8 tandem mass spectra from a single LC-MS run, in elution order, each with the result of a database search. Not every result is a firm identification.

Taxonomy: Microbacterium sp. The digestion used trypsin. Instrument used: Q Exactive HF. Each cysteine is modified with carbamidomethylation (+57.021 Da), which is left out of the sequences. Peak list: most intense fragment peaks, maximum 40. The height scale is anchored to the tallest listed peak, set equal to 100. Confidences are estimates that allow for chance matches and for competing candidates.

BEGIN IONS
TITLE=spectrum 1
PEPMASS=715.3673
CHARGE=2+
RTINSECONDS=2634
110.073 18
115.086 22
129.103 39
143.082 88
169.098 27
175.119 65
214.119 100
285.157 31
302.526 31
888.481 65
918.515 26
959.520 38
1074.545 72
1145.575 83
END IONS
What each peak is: 175.119 -> y1+ +R, 888.481 -> y8+, 959.520 -> y9+ +A, 1074.545 -> y10+ +D, 1145.575 -> y11+ +A, 143.082 -> b2+ +AA, 214.119 -> b3+ +A, 285.157 -> b4+ +A, 115.086 -> a2+
Best hit: AAAAADASGVEIIDR
Certainty: very strong
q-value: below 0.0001
Neutral mass: 1428.720 Da

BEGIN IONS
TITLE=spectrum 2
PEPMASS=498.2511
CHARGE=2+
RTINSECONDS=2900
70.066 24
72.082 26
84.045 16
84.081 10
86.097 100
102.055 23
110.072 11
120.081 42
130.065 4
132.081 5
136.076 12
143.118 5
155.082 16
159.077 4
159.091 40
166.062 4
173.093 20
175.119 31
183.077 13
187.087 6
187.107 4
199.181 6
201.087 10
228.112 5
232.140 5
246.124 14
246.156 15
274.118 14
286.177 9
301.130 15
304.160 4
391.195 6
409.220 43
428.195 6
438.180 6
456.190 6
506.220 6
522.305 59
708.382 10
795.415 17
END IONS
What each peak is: 175.119 -> y1+ +R, 246.156 -> y2+ +A, 409.220 -> y3+ +Y, 522.305 -> y4+ +L, 708.382 -> y5+ +W, 795.415 -> y6+ +S, 201.087 -> b2+ +EA, 183.077 -> b2-H2O+, 456.190 -> b4-H2O+, 102.055 -> a1+, 173.093 -> a2+, 159.077 -> int AS, 246.124 -> int SW-CO, 274.118 -> int SW, 84.045 -> immonium E-H2O, 86.097 -> immonium L/I, 136.076 -> immonium Y, 159.091 -> immonium W
Best hit: EASWLYAR
Certainty: very strong
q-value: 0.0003
Neutral mass: 994.488 Da

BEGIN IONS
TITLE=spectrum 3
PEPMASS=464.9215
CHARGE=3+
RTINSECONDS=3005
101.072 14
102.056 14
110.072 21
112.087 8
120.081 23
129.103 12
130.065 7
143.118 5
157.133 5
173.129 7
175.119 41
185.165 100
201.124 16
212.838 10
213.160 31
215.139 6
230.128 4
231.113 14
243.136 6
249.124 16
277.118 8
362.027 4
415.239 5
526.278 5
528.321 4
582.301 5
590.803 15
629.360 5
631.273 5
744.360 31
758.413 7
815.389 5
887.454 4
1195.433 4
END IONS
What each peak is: 175.119 -> y1+ +R, 526.278 -> y8++, 590.803 -> y9++ +E, 213.160 -> b2+ +VL, 415.239 -> y3-NH3+, 528.321 -> y4-NH3+, 629.360 -> y5-NH3+, 758.413 -> y6-NH3+, 887.454 -> y7-NH3+, 185.165 -> a2+, 215.139 -> int TL, 243.136 -> int LE, 249.124 -> int EF-CO, 277.118 -> int EF, 102.056 -> immonium E, 112.087 -> immonium R-NH3, 120.081 -> immonium F
Best hit: VLEFEETLTRR
Certainty: strong
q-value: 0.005
Neutral mass: 1391.743 Da

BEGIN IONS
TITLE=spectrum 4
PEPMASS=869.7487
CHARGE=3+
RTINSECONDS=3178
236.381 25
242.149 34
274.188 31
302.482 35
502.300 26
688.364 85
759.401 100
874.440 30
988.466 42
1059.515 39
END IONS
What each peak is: 274.188 -> y2+ +VR, 502.300 -> y4+ +VE, 688.364 -> y6+ +GE, 759.401 -> y7+ +A, 874.440 -> y8+ +D, 988.466 -> y9+ +N, 1059.515 -> y10+ +A, 242.149 -> b3+ +GLA
Best hit: GLATDGGEQRLEYSAANDAGEVEVR
Certainty: strong
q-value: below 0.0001
Neutral mass: 2606.224 Da

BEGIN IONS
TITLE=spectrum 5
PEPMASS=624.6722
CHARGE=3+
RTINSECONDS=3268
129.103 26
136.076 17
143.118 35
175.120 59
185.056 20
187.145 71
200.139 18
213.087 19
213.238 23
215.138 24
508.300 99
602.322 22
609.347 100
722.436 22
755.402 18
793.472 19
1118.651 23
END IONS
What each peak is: 175.120 -> y1+ +R, 508.300 -> y4+ +PVH, 609.347 -> y5+ +T, 722.436 -> y6+ +I, 793.472 -> y7+ +A, 1118.651 -> y10+ +PDL, 187.145 -> int IT-CO, 200.139 -> int AK, 213.087 -> int PD, 215.138 -> int IT
Best hit: DNPDAKLPDLAITPVHR
Certainty: strong
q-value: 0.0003
Neutral mass: 1870.995 Da

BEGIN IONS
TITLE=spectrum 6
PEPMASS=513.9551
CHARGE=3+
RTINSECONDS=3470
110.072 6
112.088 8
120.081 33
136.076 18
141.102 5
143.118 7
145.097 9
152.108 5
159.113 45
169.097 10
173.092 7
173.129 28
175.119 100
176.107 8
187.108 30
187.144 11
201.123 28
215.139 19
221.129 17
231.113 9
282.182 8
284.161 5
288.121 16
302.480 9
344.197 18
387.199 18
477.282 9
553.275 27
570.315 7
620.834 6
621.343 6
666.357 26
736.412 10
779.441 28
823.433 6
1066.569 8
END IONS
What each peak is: 175.119 -> y1+ +R, 387.199 -> y3+ +PD, 477.282 -> y8++, 570.315 -> y10++ +AD, 620.834 -> y11++ +T, 187.108 -> b2+ +VS, 736.412 -> y6-NH3+, 823.433 -> y7-NH3+, 169.097 -> b2-H2O+, 282.182 -> b3-H2O+, 159.113 -> a2+, 145.097 -> int TA-CO, 173.092 -> int TA, 173.129 -> int SL-CO, 187.144 -> int LT-CO, 201.123 -> int SL, 215.139 -> int LT, 288.121 -> int TAD, 112.088 -> immonium R-NH3
Best hit: VSLTADLSPLRPDR
Certainty: strong
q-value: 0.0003
Neutral mass: 1538.843 Da

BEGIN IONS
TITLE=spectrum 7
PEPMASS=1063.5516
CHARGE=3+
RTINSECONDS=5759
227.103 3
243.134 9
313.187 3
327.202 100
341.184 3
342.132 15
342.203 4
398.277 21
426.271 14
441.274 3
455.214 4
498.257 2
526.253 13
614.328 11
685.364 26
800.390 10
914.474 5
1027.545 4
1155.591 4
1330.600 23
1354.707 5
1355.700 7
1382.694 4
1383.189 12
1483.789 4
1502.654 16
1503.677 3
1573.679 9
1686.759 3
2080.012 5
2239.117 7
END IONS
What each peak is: 614.328 -> y6+, 685.364 -> y7+ +A, 800.390 -> y8+ +D, 1155.591 -> y11+ +ELI, 1354.707 -> y13+ +AQ, 327.202 -> b3+ +IVN, 426.271 -> b4+ +V, 398.277 -> a4+, 227.103 -> int PE, 243.134 -> int EL, 313.187 -> int VNV, 342.132 -> int PED, 342.203 -> int LID, 455.214 -> int PEDL, 526.253 -> int PEDLA, 1355.700 -> y13+ 13C
Best hit: IVNVPEDLAPDELTAEKAQELIDAPVAGDR
Certainty: weak
Neutral mass: 3187.633 Da

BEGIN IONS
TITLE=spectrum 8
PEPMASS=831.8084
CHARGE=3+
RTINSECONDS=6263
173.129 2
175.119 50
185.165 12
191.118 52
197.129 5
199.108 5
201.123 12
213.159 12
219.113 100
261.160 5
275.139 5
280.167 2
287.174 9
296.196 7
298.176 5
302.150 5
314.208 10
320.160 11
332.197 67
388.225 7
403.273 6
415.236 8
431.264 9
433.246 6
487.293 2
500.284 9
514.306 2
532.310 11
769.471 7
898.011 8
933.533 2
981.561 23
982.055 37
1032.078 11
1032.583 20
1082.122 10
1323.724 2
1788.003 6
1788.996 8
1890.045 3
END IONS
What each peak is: 175.119 -> y1+ +R, 500.284 -> y4+ +PLD, 769.471 -> y6+ +LR, 981.561 -> y18++, 1032.078 -> y19++ +T, 219.113 -> b2+ +AF, 332.197 -> b3+ +L, 431.264 -> b4+ +V, 532.310 -> b5+ +T, 514.306 -> b5-H2O+, 191.118 -> a2+, 403.273 -> a4+, 173.129 -> int VT-CO, 185.165 -> int LV-CO, 197.129 -> int PV, 199.108 -> int TP, 201.123 -> int VT, 213.159 -> int LV, 261.160 -> int FL, 280.167 -> int VTP-H2O, 296.196 -> int LVT-H2O, 298.176 -> int VTP, 314.208 -> int LVT, 982.055 -> y18++ 13C, 1032.583 -> y19++ 13C
Best hit: AFLVTPAPVTLSGELVELRPLDR
Certainty: strong
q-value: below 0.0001
Neutral mass: 2492.403 Da